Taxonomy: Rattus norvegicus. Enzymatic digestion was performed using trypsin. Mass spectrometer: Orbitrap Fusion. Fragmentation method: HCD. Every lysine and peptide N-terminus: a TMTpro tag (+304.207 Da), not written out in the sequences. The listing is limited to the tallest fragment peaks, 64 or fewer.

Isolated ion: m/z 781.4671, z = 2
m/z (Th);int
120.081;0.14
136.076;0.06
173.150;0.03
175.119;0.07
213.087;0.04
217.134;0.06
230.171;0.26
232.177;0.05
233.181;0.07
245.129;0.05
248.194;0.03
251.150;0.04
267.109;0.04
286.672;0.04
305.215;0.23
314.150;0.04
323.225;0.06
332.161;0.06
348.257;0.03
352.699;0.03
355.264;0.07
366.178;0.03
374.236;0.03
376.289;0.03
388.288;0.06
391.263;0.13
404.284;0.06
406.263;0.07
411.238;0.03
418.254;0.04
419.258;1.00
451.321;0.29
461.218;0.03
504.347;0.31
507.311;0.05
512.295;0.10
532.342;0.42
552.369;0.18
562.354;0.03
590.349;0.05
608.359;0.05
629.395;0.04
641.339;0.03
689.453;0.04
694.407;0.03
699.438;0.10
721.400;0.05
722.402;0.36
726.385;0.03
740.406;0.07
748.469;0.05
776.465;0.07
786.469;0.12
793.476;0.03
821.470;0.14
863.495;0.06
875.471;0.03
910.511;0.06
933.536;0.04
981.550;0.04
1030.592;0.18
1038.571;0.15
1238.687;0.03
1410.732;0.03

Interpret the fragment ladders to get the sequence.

For precursor m/z 781.4671 and charge 2+: neutral mass 1560.920 Da.

y fragments, read from the C-terminus, starting with one water and one proton (19.018):
y1 451.321: +432.303 = K(+304.21)
y2 552.369: +101.048 = T
y3 699.438: +147.069 = F
y4 786.469: +87.031 = S
y5 933.536: +147.067 = F
y6 1030.592: +97.056 = P
What is left from the last y ion to MH+: 531.33 = tentatively A + R, or L/I + N, or Q + V, after taking off the terminal +304.21, order unknown

The b series goes from the N-terminus, and its starting value is a proton (1.007):
b1 419.258: +418.251 = N with the terminal +304.21
b2 532.342: +113.084 = L/I
b3 629.395: +97.053 = P
b4 776.465: +147.070 = F
b5 863.495: +87.030 = S
Gap from the last b ion to MH+ - H2O: 680.42 = a gap that this step does not resolve

Matched peptide: NLPFSFTK. Calculated mass: 1560.916 Da. The mass differences alone cannot distinguish L from I.

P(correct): 99%
Matched peaks: 120.08 (immonium F), 217.13 (int PF-CO), 245.13 (int PF), 305.22 (intact tag), 314.15 (int PFS-H2O), 332.16 (int PFS), 391.26 (a1), 419.26 (b1), 451.32 (y1), 504.35 (a2), 532.34 (b2), 552.37 (y2), 629.40 (b3), 699.44 (y3), 748.47 (a4), 776.47 (b4), 786.47 (y4), 863.50 (b5), 933.54 (y5), 1030.59 (y6)